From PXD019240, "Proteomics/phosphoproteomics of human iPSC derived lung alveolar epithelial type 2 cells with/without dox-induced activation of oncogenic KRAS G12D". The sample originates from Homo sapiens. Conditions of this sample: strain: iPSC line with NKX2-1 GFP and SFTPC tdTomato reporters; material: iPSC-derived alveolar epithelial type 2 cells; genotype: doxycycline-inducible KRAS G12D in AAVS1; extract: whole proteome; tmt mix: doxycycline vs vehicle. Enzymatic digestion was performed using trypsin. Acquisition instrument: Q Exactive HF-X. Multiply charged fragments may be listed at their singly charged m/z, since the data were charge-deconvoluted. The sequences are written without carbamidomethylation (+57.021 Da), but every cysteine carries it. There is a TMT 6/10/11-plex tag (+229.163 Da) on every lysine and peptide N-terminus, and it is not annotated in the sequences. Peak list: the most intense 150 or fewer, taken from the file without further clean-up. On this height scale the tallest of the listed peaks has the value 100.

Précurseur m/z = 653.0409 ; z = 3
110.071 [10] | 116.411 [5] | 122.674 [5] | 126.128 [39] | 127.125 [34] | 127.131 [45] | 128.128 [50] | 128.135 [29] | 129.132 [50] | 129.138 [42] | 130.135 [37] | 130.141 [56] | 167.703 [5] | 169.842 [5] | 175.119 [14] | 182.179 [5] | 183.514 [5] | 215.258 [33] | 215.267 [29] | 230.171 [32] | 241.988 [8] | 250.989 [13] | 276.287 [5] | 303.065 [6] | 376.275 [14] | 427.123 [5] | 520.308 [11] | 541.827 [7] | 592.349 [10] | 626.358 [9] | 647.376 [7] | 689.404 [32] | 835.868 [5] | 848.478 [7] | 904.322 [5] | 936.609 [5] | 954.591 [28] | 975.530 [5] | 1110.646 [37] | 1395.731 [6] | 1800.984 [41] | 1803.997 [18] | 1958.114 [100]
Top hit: GSKGGHGAASPSEK, 90%
Precursor mass error: +0.6 ppm; Matched intensity: 58%; Bonds covered: 6 of 13; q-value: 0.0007; Protein match: Cytoskeleton-associated protein 4 (CKAP4, Q07065); Location: 8-21
Interpreted peaks: 130.14 reporter ion, 129.13 reporter ion, 128.13 reporter ion, 127.13 reporter ion, 129.14 reporter ion, 126.13 reporter ion, 1110.65 b8, 130.14 reporter ion, 127.13 reporter ion, 689.40 y4, 230.17 tag ion, 128.14 reporter ion, 376.28 y1, 520.31 b7²⁺, 110.07 immonium H, 592.35 y3, 975.53 y8